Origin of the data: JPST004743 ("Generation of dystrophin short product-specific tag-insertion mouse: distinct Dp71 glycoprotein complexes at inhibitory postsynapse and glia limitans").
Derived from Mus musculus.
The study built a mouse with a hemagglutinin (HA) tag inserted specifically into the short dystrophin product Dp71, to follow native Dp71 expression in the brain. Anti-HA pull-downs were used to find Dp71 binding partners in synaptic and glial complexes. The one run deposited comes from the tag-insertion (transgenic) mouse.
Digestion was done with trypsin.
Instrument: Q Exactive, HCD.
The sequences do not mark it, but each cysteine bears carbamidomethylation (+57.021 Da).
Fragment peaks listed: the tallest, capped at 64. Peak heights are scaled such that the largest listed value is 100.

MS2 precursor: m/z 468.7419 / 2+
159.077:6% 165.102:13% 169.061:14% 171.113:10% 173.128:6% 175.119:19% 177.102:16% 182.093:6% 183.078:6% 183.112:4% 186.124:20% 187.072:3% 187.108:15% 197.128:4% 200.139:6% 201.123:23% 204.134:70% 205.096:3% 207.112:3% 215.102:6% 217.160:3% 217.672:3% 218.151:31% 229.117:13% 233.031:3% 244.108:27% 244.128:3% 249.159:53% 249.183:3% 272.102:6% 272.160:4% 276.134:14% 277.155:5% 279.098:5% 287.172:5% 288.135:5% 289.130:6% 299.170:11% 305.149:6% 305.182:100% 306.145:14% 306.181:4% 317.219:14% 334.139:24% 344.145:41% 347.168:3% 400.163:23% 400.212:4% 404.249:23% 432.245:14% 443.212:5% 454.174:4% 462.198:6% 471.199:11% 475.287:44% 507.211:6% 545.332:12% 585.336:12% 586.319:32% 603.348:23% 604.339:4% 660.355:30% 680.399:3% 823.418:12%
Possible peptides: {"[Formyl]-TGFQAVTGK": "90%"}
PTMs: formylation on the N-terminus
Theoretical neutral mass: 935.4712 Da
Precursor mass error: -2.1 ppm
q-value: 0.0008
Protein match: Eukaryotic translation initiation factor 2 subunit 2 (Eif2s2, Q99L45)
Protein's organism: Mus musculus
Precursor neutral mass: 935.469 Da
Stretches of unproven order: T1-G2, G8-K9
Assignments: {"305.18": "y3", "204.13": "y2", "475.29": "y5", "586.32": "y6-NH3", "334.14": "b3", "603.35": "y6", "201.12": "internal VT", "404.25": "y4", "186.12": "y2-H2O", "177.10": "internal GF-CO", "187.11": "y2-NH3", "306.15": "a3", "169.06": "b2-H2O", "276.13": "internal FQ", "585.34": "y6-H2O", "299.17": "internal QAV", "171.11": "internal AV", "173.13": "internal VT-CO", "462.20": "b4", "159.08": "a2", "287.17": "y3-H2O", "183.11": "internal VT-H2O", "272.16": "internal AVT", "205.10": "internal GF", "347.17": "internal FQA", "187.07": "b2"}